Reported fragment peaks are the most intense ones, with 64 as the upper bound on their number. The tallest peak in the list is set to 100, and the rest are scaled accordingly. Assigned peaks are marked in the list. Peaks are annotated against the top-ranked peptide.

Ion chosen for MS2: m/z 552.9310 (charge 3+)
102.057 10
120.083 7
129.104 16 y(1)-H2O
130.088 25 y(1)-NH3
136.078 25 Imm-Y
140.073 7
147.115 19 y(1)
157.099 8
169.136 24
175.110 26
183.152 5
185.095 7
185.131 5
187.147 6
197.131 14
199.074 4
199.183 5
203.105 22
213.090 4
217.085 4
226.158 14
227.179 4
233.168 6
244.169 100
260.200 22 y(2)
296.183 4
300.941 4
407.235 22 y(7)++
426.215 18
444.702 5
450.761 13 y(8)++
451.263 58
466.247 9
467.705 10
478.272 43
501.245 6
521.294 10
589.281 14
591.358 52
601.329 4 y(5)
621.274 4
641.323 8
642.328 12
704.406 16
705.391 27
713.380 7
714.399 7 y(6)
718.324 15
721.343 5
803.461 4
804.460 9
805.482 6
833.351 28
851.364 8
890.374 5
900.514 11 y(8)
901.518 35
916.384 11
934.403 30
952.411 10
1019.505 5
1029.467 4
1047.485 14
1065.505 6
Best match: MNNM(+15.99)SYSVLM(+15.99)HGLK
Match confidence: 45%
Alternative assignments: M(+15.99)NNMSYSVLM(+15.99)HGLK (prob. 40%)
The site of the modification is ambiguous.

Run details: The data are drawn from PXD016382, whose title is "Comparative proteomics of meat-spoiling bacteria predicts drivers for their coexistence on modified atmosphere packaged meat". Sample details: material: bacterial cells; medium: meat simulation medium; time: exponential growth phase. Proteolytic enzyme: trypsin. Recorded with HCD fragmentation (instrument: Q Exactive HF-X).